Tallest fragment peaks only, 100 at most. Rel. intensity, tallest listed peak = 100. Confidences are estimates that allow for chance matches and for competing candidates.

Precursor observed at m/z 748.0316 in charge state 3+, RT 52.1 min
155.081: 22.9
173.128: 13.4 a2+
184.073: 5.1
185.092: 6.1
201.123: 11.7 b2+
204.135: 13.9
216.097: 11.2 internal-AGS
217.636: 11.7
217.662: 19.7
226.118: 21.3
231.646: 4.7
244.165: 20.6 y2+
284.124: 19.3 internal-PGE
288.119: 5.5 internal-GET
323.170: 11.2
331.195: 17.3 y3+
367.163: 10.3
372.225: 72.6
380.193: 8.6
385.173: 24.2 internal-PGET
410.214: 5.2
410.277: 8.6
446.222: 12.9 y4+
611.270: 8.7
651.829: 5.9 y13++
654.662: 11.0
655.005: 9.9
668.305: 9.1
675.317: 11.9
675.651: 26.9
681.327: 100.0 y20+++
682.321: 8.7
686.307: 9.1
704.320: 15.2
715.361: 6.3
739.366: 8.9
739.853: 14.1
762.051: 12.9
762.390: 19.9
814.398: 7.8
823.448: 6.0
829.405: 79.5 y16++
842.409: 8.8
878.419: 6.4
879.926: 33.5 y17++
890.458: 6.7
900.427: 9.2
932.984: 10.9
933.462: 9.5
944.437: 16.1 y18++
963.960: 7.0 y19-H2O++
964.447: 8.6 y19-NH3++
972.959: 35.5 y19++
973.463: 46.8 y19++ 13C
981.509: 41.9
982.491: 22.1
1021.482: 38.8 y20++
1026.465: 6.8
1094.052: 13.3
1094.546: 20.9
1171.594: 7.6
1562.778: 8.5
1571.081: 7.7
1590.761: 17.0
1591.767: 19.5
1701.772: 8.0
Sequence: LSPGETPEESLRLAGSGDDSPK
ID confidence: strong, 90%
Modifications: none
Formula: C93H152N26O38
Theoretical neutral mass: 2241.0761 Da
Share of listed intensity explained: 45%
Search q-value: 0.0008

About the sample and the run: Sampled organism(s): Mus musculus. The sample: strain: NRAS-mutated mouse melanoma cells; material: cultured melanoma cells; medium: HAM F-12 with 10% fetal bovine serum; extract: anti-ARAF immunoprecipitation, on-bead tryptic digest. Digestion: trypsin. MS2 spectra: HCD, acquired on Q Exactive HF-X.